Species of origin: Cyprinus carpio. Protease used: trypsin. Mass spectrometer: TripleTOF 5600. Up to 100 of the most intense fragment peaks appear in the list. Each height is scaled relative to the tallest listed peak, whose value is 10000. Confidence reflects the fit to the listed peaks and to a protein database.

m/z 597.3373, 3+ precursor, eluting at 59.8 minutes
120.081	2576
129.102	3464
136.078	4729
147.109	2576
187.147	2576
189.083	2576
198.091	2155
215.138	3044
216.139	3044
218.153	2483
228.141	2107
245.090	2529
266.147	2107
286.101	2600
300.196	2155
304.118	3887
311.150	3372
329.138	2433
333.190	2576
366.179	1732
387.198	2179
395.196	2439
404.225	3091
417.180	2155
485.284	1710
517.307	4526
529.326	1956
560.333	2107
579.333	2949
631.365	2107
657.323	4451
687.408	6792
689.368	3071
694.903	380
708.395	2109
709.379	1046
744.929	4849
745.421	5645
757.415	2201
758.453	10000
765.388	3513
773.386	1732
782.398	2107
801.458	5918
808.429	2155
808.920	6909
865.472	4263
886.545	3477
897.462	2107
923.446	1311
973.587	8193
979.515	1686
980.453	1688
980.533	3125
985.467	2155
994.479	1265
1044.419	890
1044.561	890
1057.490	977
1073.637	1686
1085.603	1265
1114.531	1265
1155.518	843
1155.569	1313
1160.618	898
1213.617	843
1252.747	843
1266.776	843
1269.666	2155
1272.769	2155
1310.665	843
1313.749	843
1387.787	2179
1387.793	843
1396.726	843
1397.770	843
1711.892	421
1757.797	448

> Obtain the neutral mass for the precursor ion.
Multiplying (m/z − 1.00728) by 3 gives a neutral mass of 1788.990 Da.

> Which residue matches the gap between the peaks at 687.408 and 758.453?
Gap 71.045: alanine (A), residue mass 71.037.

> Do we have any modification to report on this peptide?
Negative.

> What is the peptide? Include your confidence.
STLTDSLVSKAGIIASAR (confident)

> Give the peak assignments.
333.19,y3
404.23,y4
517.31,y5
687.41,y7
758.45,y8
886.55,y9
973.59,y10
1272.77,y13
1387.79,y14
744.93,y15²⁺
801.46,y16²⁺
189.08,b2
1160.62,b12
387.20,y4-NH3
1085.60,b11-H2O